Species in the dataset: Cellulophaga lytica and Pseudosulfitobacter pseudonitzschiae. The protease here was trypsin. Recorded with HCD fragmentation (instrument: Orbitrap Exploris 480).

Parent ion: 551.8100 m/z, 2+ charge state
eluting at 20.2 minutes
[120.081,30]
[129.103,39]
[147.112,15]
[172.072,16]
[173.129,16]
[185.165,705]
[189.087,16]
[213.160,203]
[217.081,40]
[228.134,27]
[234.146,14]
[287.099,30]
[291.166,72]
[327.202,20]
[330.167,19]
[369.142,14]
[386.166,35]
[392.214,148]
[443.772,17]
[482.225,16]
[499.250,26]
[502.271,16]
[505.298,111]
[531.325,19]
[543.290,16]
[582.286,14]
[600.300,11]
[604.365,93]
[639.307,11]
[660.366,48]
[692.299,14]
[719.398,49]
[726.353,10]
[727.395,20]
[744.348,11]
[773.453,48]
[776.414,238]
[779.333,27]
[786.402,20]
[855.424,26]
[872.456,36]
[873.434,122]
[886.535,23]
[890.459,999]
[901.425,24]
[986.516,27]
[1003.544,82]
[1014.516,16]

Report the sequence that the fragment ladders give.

Precursor record: m/z 551.8100 | charge 2+ | neutral mass 1101.605 Da.

Stepping through the y ions from the C-terminus, beginning from water plus a proton (19.018):
y1 147.112: +128.094 = K
y2 234.146: +87.034 = S
y3 291.166: +57.020 = G
y4 392.214: +101.048 = T
y5 505.298: +113.084 = L/I
y6 604.365: +99.067 = V
y7 719.398: +115.033 = D
y8 776.414: +57.016 = G
y9 890.459: +114.045 = N
y10 1003.544: +113.085 = L/I
Remainder from the last y ion to MH+: 99.07 = V

Stepping through the b ions from the N-terminus, beginning from a proton (1.007):
b2 213.160: +212.153 = a gap that may be L/I + V (this step gives no order)
b3 327.202: +114.042 = N
b5 499.250: +172.048 = a gap that may be D + G (this step gives no order)

The match is VINGDVLTGSK (calculated mass 1101.603 Da). The steps do not tell L from I, so the letters chosen there are not shown by the ladders.

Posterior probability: 0.99
Interpreted peaks:
129.103 → y1-H2O
147.112 → y1
172.072 → int. NG
185.165 → a2
213.160 → b2
228.134 → int. IN
234.146 → y2
287.099 → int. NGD
291.166 → y3
327.202 → b3
386.166 → int. NGDV
392.214 → y4
482.225 → b5-NH3
499.250 → b5
502.271 → y10++
505.298 → y5
543.290 → precursor-NH3++
604.365 → y6
719.398 → y7
776.414 → y8
872.456 → y9-H2O
873.434 → y9-NH3
890.459 → y9
986.516 → y10-NH3
1003.544 → y10